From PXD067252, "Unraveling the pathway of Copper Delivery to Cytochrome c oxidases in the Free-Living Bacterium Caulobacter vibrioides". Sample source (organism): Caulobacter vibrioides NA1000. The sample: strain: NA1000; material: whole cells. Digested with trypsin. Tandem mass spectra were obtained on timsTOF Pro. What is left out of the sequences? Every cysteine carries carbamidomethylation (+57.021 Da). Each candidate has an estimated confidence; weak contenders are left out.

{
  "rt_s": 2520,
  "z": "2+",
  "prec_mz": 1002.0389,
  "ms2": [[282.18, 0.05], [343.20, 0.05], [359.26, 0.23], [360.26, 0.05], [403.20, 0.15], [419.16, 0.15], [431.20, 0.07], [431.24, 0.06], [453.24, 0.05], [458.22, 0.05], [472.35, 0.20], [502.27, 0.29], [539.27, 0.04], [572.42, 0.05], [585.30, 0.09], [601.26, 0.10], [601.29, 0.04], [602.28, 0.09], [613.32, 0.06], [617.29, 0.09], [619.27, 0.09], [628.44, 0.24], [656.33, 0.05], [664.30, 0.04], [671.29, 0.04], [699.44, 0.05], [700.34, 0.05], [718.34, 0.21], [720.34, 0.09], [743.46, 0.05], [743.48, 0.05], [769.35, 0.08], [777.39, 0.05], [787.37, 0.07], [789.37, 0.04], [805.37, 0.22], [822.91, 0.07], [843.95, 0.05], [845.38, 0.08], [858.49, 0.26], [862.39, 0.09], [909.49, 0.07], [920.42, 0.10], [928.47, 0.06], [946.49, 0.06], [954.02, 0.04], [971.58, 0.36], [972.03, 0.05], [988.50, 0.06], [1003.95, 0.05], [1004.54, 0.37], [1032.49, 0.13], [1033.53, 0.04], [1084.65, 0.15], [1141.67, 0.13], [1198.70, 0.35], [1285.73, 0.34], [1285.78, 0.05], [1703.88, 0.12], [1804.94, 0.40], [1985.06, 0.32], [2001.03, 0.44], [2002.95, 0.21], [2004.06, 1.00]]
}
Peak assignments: 282.18 is b3-18, 359.26 is y3, 403.20 is internal VTMA, 419.16 is internal TMAD, 431.24 is b4, 472.35 is y4, 502.27 is b5, 617.29 is b6, 628.44 is y6, 700.34 is b7-18, 718.34 is b7, 743.46 is y7, 787.37 is b8-18, 805.37 is b8, 858.49 is y8, 862.39 is b9, 971.58 is y9, 1032.49 is b11, 1084.65 is y10, 1141.67 is y11, 1198.70 is y12, 1285.73 is y13, 1703.88 is y17, 1804.94 is y18
Top candidate: VVTMADTSGGIIDDGVIVIK
Est. probability: 99%
Also possible: none in contention
Calculated monoisotopic mass: 2002.0656 Da
Matched intensity: 49%
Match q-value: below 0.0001
From protein: TolB protein (CCNA_00115, A0A0H3C2S9)
Position in protein: 687-706
Organism: Caulobacter vibrioides
Measured neutral mass: 2002.063 Da
Order taken from the database: G15-V16, V18-K20